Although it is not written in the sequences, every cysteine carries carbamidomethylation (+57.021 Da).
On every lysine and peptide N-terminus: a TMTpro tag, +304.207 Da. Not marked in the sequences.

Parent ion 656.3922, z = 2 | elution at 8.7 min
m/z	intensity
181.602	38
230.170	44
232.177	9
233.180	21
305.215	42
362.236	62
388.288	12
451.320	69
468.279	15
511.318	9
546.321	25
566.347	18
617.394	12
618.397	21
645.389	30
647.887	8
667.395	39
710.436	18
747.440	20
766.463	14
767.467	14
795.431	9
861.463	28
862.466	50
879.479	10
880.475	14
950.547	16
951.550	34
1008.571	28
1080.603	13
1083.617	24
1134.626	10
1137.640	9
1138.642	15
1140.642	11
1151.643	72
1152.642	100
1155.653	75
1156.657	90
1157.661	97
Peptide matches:
1. GPSVTDK (very high)
Molecular formula: C45[13C]14H100N10[15N]4O18
Monoisotopic mass: 1310.7691 Da
Protein match: Peptidyl-prolyl cis-trans isomerase C (Ppic, P30412)
Protein's organism: Mus musculus
Neutral mass: 1310.770 Da
Peak assignments: y1 at 451.320, y2 at 566.347, y3 at 667.395, y4 at 766.463, y6 at 950.547, b1 at 362.236, b3 at 546.321, b4 at 645.389, b6 at 861.463, a4 at 617.394, whole tag at 305.215

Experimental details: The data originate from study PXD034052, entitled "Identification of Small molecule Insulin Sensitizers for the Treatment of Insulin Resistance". In terms of species, the sample is from Mus musculus. The sample was digested using trypsin. Acquired on Orbitrap Eclipse with HCD.